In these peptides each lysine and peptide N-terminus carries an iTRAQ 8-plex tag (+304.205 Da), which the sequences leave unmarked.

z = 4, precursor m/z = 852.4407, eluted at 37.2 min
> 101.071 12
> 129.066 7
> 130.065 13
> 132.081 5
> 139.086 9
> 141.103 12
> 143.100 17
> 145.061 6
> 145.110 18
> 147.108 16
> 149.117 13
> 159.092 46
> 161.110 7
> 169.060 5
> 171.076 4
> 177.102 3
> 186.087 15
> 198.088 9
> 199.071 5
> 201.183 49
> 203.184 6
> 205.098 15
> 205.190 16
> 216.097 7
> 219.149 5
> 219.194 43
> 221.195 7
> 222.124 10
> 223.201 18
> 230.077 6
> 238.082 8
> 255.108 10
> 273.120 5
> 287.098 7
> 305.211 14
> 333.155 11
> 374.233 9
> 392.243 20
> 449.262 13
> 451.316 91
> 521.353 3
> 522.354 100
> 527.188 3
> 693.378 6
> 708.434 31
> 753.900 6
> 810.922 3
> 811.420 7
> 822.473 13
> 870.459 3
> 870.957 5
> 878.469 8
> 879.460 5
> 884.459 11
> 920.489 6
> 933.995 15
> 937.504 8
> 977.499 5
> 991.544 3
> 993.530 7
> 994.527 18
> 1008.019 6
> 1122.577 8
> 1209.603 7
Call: SGPFGQLFRPDNFVFGQSGAGNNWAK (50%); alternatively SGPFGQIFRPDNFVFGQSGAGNNWAK (50%)
The I/L forms fit the peaks equally well.
Neutral mass: 3405.734 Da
Peak identities, taking the likeliest candidate: 451.316 (y1) | 522.354 (y2) | 708.434 (y3) | 822.473 (y4) | 993.530 (y6) | 392.243 (b1) | 449.262 (b2) | 693.378 (b4) | 878.469 (b6) | 991.544 (b7) | 753.900 (b11 2+) | 810.922 (b12 2+) | 884.459 (b13 2+) | 933.995 (b14 2+) | 811.420 (y13-H2O 2+) | 129.066 (internal GA) | 145.061 (internal SG) | 177.102 (internal FG-CO) | 186.087 (internal GQ) | 198.088 (internal QS-H2O) | 205.098 (internal FG) | 216.097 (internal QS) | 230.077 (internal DN) | 255.108 (internal GQS-H2O) | 273.120 (internal GQS) | 333.155 (internal FGQ) | 101.071 (imm. Q) | 159.092 (imm. W) | 305.211 (intact tag)

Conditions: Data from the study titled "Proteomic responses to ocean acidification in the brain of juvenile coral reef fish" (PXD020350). The sample was obtained from Acanthochromis polyacanthus. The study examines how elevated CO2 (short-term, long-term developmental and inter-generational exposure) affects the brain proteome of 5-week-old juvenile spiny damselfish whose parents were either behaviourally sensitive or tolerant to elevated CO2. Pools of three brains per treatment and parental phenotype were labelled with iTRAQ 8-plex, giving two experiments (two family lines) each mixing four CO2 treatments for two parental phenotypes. Conditions of this sample: material: whole brain; time: juvenile, 5 weeks old; extract: protein, tryptic peptides, SCX fractionated; mixed channels: control and elevated CO2 (short-term, long-term, inter-generational) for sensitive and tolerant parental phenotypes. Enzyme used for proteolysis: trypsin. The data come from Q Exactive HF.